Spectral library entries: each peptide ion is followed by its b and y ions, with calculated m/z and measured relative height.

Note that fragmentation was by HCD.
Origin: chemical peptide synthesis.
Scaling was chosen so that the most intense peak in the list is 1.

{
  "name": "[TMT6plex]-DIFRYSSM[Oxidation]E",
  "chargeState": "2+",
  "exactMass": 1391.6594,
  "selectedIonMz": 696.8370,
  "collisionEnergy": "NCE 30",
  "masses": [148.0604,295.0958,345.1971,381.2290,382.1279,458.2812,462.7607,469.1599,506.2767,549.7927,605.3496,623.3104,632.2232,761.4507,788.3243,935.3928,1011.5461,1048.4768,1098.5781],
  "heights": [0.19,0.28,1.00,0.48,0.15,0.35,0.18,0.05,0.21,0.32,0.23,0.45,0.05,0.06,0.02,0.07,0.02,0.15,0.03],
  "annotation": ["y1","y2","b1","b4++","y3","b2","b5++","y4","b6++","b7++","b3","b8++","y5","b4","y6","y7","b6","y8","b7"]
}

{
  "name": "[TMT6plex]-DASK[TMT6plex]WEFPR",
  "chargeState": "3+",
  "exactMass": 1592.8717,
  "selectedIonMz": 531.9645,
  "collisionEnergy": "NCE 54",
  "masses": [175.1190,210.1237,272.1717,345.1971,416.2343,419.2401,430.7657,503.2663,523.8054,548.2827,734.3621],
  "heights": [1.00,0.06,0.47,0.99,0.41,0.26,0.41,0.34,0.04,0.10,0.06],
  "annotation": ["y1","y3++","y2","b1","b2","y3","b4++","b3","b5++","y4","y5"]
}

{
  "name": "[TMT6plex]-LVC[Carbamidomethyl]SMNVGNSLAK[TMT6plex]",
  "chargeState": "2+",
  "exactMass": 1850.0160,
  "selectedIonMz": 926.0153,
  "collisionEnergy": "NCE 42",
  "masses": [343.2543,376.2757,442.3227,447.3128,560.3969,602.3533,647.4290,689.3854,761.4719,818.4933,820.4258,917.5618,934.4688,1031.6046,1033.5372,1090.5586,1162.6451,1204.6016,1291.6337],
  "heights": [1.00,0.46,0.39,0.35,0.09,0.23,0.12,0.24,0.05,0.15,0.13,0.04,0.25,0.03,0.04,0.02,0.02,0.02,0.02],
  "annotation": ["b1","y1","b2","y2","y3","b3","y4","b4","y5","y6","b5","y7","b6","y8","b7","b8","y9","b9","b10"]
}

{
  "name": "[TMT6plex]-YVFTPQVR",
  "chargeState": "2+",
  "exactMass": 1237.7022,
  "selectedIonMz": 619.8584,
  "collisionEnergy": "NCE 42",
  "masses": [175.1190,274.1874,393.2336,402.2459,492.3019,499.2987,600.3464,639.3704,740.4180,747.4148,846.4832,965.5294],
  "heights": [1.00,0.13,0.94,0.02,0.78,0.41,0.12,0.75,0.73,0.28,0.31,0.12],
  "annotation": ["y1","y2","b1","y3","b2","y4","y5","b3","b4","y6","y7","b6"]
}

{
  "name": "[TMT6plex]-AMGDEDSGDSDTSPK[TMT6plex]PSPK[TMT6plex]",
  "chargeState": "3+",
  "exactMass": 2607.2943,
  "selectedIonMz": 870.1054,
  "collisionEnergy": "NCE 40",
  "masses": [301.2073,376.2757,432.2478,473.3285,489.2693,507.8392,556.3656,560.3605,599.8817,604.2962,650.4055,657.4133,733.3388,751.4349,848.3657,935.3978,976.4514,992.4193,1014.6712,1107.4462,1111.7240,1194.4783,1309.5051,1410.5529,1497.5848],
  "heights": [0.48,0.25,0.22,1.00,0.10,0.05,0.32,0.17,0.08,0.52,0.12,0.87,0.14,0.05,0.42,0.08,0.05,0.05,0.05,0.23,0.07,0.03,0.14,0.03,0.03],
  "annotation": ["b1","y1","b2","y2","b3","y5++","y6++","y3","y7++","b4","y8++","y4","b5","y10++","b6","b7","b15++","b8","y5","b9","y6","b10","b11","b12","b13"]
}

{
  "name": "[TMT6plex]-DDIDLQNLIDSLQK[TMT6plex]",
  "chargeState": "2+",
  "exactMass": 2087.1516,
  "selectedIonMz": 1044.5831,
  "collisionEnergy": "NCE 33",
  "masses": [345.1971,376.2757,460.2241,504.3343,573.3082,617.4184,688.3351,704.4504,801.4192,819.4774,929.4777,932.5614,1043.5206,1156.6047,1159.6884,1269.6888,1287.7469,1384.7157,1400.8311,1515.8580],
  "heights": [0.27,0.53,0.79,0.26,0.21,0.08,1.00,0.85,0.37,0.42,0.27,0.29,0.30,0.26,0.16,0.17,0.09,0.20,0.18,0.07],
  "annotation": ["b1","y1","b2","y2","b3","y3","b4","y4","b5","y5","b6","y6","b7","b8","y8","b9","y9","b10","y10","y11"]
}

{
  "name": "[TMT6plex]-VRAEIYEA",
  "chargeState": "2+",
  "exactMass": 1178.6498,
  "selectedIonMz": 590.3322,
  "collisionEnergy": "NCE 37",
  "masses": [219.0975,343.2133,382.1609,399.7554,481.2870,485.3397,545.8083,556.3768,685.4194,798.5035,851.4258,961.5668,1090.6094],
  "heights": [0.05,1.00,0.03,0.27,0.56,0.05,0.79,0.02,0.52,0.41,0.05,0.21,0.06],
  "annotation": ["y2","b4++","y3","b5++","b6++","b2","b7++","b3","b4","b5","y7","b6","b7"]
}

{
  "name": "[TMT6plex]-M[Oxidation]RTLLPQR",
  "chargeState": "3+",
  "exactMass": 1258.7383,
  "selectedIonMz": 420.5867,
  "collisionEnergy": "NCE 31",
  "masses": [175.1190,200.6188,400.2303,430.7649,442.2773,513.3143,626.3984,727.4461],
  "heights": [0.86,0.14,1.00,0.29,0.29,0.29,0.29,0.29],
  "annotation": ["y1","y3++","y3","b5++","y7++","y4","y5","y6"]
}

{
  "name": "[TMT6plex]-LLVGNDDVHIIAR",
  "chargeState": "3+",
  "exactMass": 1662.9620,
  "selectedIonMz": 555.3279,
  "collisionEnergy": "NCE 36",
  "masses": [175.1190,246.1561,305.1952,343.2543,354.7294,359.2401,412.2429,456.3383,469.7563,472.3242,555.4067,596.8298,604.8228,609.3831,612.4282,653.3718,708.4515,726.4711,823.4785,841.4981,938.5054,956.5250,1052.5483,1055.5934,1109.5698,1208.6382],
  "heights": [0.25,0.13,0.83,0.27,0.15,0.55,0.06,0.60,0.03,1.00,0.43,0.15,0.02,0.75,0.26,0.03,0.13,0.09,0.09,0.15,0.08,0.86,0.02,0.28,0.10,0.03],
  "annotation": ["y1","y2","y5++","b1","y6++","y3","y7++","b2","y8++","y4","b3","b9++","y11++","y5","b4","b10++","y6","b5","y7","b6","y8","b7","y9","b8","y10","y11"]
}

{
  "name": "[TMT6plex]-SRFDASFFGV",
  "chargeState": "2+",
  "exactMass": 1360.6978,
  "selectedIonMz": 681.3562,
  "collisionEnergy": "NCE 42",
  "masses": [118.0863,175.1077,317.2022,322.1761,403.7216,447.2375,473.3033,520.7718,594.3060,620.3718,622.8167,735.3987,806.4358,893.4678,1040.5363],
  "heights": [0.34,0.64,0.11,0.14,0.32,1.00,0.16,0.48,0.11,0.05,0.09,0.55,0.14,0.39,0.20],
  "annotation": ["y1","y2","b1","y3","b5++","b6++","b2","b7++","b8++","b3","b9++","b4","b5","b6","b7"]
}

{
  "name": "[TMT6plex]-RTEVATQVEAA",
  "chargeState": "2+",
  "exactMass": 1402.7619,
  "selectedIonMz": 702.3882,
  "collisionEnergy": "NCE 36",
  "masses": [161.0921,290.1347,386.2713,393.7372,444.2610,508.2903,557.8245,616.3616,622.3458,657.8644,715.4300,786.4671,887.5148,1015.5734,1114.6418,1243.6843],
  "heights": [0.08,0.01,0.02,0.04,0.09,1.00,0.38,0.04,0.76,0.14,0.03,0.05,0.09,0.23,0.05,0.04],
  "annotation": ["y2","y3","b1","b5++","b6++","b7++","b8++","b3","b9++","b10++","b4","b5","b6","b7","b8","b9"]
}

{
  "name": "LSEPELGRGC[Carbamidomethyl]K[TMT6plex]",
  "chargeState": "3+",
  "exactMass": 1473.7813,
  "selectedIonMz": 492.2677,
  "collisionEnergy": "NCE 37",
  "masses": [201.1234,268.6568,375.2181,376.2757,403.7289,460.2709,524.7922,536.3064,573.3185,593.3278,637.8398,681.3559,749.4290],
  "heights": [0.09,0.03,0.01,0.07,0.17,0.30,0.22,0.06,1.00,0.09,0.16,0.38,0.01],
  "annotation": ["b2","y2++","y4++","y1","y5++","y6++","y7++","y2","y8++","y3","y9++","y10++","y4"]
}

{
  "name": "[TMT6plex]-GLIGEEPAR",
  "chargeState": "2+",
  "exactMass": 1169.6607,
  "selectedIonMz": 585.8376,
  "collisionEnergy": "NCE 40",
  "masses": [175.1190,246.1561,287.1917,343.2088,400.2757,472.2514,513.3598,570.3813,601.2940,658.3155,699.4238,771.3995,828.4664,884.4836,996.5563],
  "heights": [1.00,0.02,0.31,0.67,0.34,0.20,0.21,0.16,0.03,0.08,0.28,0.06,0.21,0.04,0.06],
  "annotation": ["y1","y2","b1","y3","b2","y4","b3","b4","y5","y6","b5","y7","b6","y8","b8"]
}